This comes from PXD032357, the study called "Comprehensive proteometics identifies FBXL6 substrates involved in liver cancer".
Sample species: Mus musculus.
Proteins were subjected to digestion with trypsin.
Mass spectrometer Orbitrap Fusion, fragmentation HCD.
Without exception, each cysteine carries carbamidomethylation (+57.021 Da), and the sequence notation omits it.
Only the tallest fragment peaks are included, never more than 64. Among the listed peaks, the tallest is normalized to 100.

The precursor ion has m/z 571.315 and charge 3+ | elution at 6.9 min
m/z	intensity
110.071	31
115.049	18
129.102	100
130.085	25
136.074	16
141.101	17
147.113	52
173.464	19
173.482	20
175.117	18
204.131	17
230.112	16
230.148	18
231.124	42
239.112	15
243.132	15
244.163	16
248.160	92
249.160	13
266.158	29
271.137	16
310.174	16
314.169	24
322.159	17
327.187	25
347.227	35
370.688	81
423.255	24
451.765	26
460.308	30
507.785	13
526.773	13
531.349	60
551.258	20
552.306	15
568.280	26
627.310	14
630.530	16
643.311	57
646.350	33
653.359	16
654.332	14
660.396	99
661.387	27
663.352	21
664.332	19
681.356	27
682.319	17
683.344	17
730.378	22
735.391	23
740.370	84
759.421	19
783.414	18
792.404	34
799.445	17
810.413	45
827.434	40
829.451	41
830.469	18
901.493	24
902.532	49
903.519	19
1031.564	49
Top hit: KHTNSLEK(gg)EALVTK (confidence 0.99)
Modifications: a diglycine remnant of ubiquitin on K8; Elemental formula: C73H126N22O25; Calculated mass: 1710.9264 Da; Cleavages seen: 10 of 13; Protein's organism: Mus musculus; Precursor neutral mass: 1710.923 Da; Residues whose order the peaks leave open: K1-H2, T3-S5
Annotated peaks: 110.071 imm. H; 129.102 y1-H2O; 130.085 y1-NH3; 147.113 y1; 230.148 y2-H2O; 239.112 int(HT); 243.132 int(LE); 248.160 y2; 266.158 b2; 314.169 int(EAL); 347.227 y3; 451.765 y7^2; 460.308 y4; 507.785 y8-NH3^2; 526.773 b8^2; 531.349 y5; 551.258 b5-NH3; 568.280 b5; 660.396 y6; 663.352 b6-H2O; 664.332 b6-NH3; 681.356 b6; 683.344 b11^2; 783.414 b13^2; 792.404 b7-H2O; 810.413 b7; 902.532 y7; 1031.564 y8